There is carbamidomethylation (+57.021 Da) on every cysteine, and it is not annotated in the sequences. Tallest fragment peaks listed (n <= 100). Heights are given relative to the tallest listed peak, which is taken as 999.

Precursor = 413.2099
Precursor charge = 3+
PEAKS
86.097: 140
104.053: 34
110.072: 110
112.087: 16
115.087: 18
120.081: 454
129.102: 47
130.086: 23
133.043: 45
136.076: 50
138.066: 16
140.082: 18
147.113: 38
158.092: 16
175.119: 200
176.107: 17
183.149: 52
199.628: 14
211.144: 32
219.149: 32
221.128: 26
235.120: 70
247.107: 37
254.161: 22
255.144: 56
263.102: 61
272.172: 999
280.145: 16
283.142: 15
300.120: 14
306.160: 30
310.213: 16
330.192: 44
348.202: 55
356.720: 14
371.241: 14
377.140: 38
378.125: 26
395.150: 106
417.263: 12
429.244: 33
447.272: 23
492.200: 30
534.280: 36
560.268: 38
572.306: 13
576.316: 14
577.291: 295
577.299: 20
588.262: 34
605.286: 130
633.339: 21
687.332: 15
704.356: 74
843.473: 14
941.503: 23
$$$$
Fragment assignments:
  86.097 L/I immonium
  110.072 H immonium
  112.087 R-17 immonium
  120.081 F immonium
  133.043 a1
  158.092 y1-17
  175.119 y1
  183.149 internal-PL-28
  211.144 internal-PL
  235.120 internal-PH
  254.161 y2-18
  255.144 y2-17
  263.102 internal-FD
  272.172 y2
  310.213 internal-PLV
  348.202 internal-HPL
  377.140 b3-18
  395.150 b3
  447.272 internal-HPLV
  492.200 b4
  572.306 internal-PLVFD
  577.291 a5
  605.286 b5
  633.339 y5
  704.356 b6
  843.473 y7
Sequence: CPHPLVFDPR
Probability correct: 99%
Calculated monoisotopic mass: 1236.6074 Da
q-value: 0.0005
Source protein: E1 ubiquitin-activating enzyme (NEMVEDRAFT_v1g129964, A7SSG6)
Location: 698-707
Species: Nematostella vectensis
Neutral mass: 1236.608 Da
Residues the ladder does not order: C1-H3, F7-D8

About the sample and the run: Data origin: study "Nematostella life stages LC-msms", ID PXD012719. Species: Nematostella vectensis. The digesting enzyme was trypsin. MS used: Q Exactive. Note that fragments of known charge are reported as if singly charged.